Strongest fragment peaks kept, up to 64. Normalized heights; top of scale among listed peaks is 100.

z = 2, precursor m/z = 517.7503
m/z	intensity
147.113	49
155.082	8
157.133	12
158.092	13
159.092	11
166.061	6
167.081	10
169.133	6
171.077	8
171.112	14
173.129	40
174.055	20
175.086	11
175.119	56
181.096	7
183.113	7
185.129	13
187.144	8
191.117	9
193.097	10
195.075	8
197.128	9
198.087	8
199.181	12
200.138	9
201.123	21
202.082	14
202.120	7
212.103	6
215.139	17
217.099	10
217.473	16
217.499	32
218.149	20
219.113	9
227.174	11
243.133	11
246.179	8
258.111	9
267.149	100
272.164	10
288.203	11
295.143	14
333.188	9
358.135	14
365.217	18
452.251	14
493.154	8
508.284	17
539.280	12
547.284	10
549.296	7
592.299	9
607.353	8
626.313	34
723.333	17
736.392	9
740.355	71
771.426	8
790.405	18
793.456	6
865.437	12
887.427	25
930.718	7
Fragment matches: y1 +K at 147.113; y2 +A at 218.149; y3 +F at 365.217; y4 +S at 452.251; y5 +S at 539.280; y6 +S at 626.313; y7 +N at 740.355; y8 +F at 887.427; b2 +FF at 295.143; y2-H2O at 200.138; y2-NH3 at 201.123; y7-NH3 at 723.333; a2 at 267.149
Peptide call: FFNSSSFAK 99%
Theoretical neutral mass: 1033.4869 Da | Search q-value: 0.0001 | Protein: Protein ITPRID2 (ITPRID2, P28290) | Residues: 204-212

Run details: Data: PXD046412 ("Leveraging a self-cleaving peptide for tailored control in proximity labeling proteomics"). The sample derives from Homo sapiens. Conditions of this sample: material: cells; extract: streptavidin pull-down of biotinylated proteins. Proteolytic enzyme: trypsin. The data come from Q Exactive HF. Fragment m/z values are singly charged equivalents where a charge could be assigned, and as recorded otherwise.